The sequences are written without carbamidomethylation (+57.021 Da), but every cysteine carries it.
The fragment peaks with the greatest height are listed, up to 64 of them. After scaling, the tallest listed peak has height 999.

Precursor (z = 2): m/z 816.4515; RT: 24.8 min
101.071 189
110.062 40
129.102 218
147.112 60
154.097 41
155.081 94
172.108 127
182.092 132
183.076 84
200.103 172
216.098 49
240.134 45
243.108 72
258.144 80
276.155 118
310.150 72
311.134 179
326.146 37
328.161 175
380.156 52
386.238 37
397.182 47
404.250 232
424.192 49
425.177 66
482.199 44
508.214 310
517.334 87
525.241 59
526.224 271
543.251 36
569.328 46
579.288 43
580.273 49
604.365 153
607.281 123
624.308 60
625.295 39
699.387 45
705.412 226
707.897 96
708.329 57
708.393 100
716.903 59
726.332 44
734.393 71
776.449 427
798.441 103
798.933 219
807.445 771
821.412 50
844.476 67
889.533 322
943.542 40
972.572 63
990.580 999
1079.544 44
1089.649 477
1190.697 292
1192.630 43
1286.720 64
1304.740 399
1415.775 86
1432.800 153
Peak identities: y_1 at 147.112; y_2 at 276.155; y_3 at 404.250; y_4 at 517.334; y_5 at 604.365; y_6 at 705.412; y_7 at 776.449; y_8 at 889.533; y_9 at 990.580; y_10 at 1089.649; y_11 at 1190.697; y_12 at 1304.740; y_13 at 1432.800; y_13^2 at 716.903; b_2 at 200.103; b_3 at 328.161; b_5 at 543.251; y_1-H2O at 129.102; y_2-H2O at 258.144; y_3-H2O at 386.238; y_9-H2O at 972.572; y_12-H2O at 1286.720; y_13-NH3 at 1415.775; y_13-H2O^2 at 707.897; y_13-NH3^2 at 708.393; b_2-H2O at 182.092; b_2-NH3 at 183.076; b_3-H2O at 310.150; b_3-NH3 at 311.134; b_4-H2O at 424.192; b_4-NH3 at 425.177; b_5-H2O at 525.241; b_5-NH3 at 526.224; b_6-H2O at 624.308; b_6-NH3 at 625.295; b_14-H2O^2 at 734.393; a_1 at 101.071; a_2 at 172.108; parent-H2O^2 at 807.445; int(NT) at 216.098; int(QN) at 243.108
Peptide: QAQNTVTLATSIKEK [0.99]
Mods: none | Monoisotopic mass: 1630.8890 Da | Precursor error: -0.3 ppm | Matched intensity: 82% | Bond coverage: 13 of 14 | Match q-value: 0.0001 | Taxon: Homo sapiens | Observed mass: 1630.888 Da | Stretches of unproven order: Q1-A2

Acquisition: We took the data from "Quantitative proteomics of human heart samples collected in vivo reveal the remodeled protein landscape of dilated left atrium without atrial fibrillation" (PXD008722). Derived from Homo sapiens. Sample conditions: material: right atrium biopsy; clinical group: mitral valve regurgitation; fraction: 9. The digestion used trypsin. Fragment spectra were generated by HCD and measured on Q Exactive.